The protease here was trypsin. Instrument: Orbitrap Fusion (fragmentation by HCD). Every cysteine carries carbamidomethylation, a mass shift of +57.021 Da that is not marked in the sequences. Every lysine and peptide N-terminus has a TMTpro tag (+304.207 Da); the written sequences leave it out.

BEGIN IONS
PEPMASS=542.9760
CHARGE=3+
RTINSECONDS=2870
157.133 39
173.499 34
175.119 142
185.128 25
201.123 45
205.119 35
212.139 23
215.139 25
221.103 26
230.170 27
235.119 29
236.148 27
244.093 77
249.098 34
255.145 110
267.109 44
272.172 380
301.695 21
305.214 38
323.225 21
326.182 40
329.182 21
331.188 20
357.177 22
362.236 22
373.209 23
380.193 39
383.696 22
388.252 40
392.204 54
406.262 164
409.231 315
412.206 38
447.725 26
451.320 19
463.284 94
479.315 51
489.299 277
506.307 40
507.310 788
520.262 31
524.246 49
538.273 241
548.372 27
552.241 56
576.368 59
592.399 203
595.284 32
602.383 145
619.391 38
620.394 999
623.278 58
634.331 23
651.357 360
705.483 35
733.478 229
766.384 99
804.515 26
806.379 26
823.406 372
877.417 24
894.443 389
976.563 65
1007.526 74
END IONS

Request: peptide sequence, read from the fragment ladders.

In neutral form, the 3+ precursor at m/z 542.9760 has a mass of 1625.906 Da.

y ions in order from the C-terminus, measured from water plus a proton (19.018):
y1 175.119: +156.101 = R
y2 272.172: +97.053 = P
y3 409.231: +137.059 = H
y4 538.273: +129.042 = E
y5 651.357: +113.084 = L/I
y6 766.384: +115.027 = D
y7 823.406: +57.022 = G
y8 894.443: +71.037 = A
y9 1007.526: +113.083 = L/I
From the final y ion to the full peptide (MH+): 619.39 = unidentified residues

b series, read from the N-terminus, starting from a proton (1.007):
b1 406.262: +405.255 = T with the terminal +304.21
b2 507.310: +101.048 = T
b3 620.394: +113.084 = L/I
b4 733.478: +113.084 = L/I
b5 804.515: +71.037 = A
b7 976.563: +172.048 = a gap that fits D + G (order open)

Calculated mass 1625.906 Da; matched peptide TTLLAGDIEHPR. The masses do not tell L from I, so that choice is not read from the ladders.

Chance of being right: 0.99
Fragment matches:
175.12 → y1 +R
272.17 → y2 +P
409.23 → y3 +H
205.12 → y3++
538.27 → y4 +E
651.36 → y5 +I
326.18 → y5++
766.38 → y6 +D
383.70 → y6++
823.41 → y7 +G
412.21 → y7++
894.44 → y8 +A
447.73 → y8++
1007.53 → y9 +L
406.26 → b1 +T
507.31 → b2 +T
620.39 → b3 +L
733.48 → b4 +L
804.52 → b5 +A
976.56 → b7 +GD
255.15 → y2-NH3
392.20 → y3-NH3
520.26 → y4-H2O
634.33 → y5-NH3
806.38 → y7-NH3
877.42 → y8-NH3
489.30 → b2-H2O
602.38 → b3-H2O
479.32 → a2
592.40 → a3
705.48 → a4
157.13 → int. LA-CO
185.13 → int. LA
215.14 → int. TL
235.12 → int. HP
244.09 → int. AGD
249.10 → int. EH-H2O
267.11 → int. EH
357.18 → int. LAGD
380.19 → int. IEH
305.21 → whole tag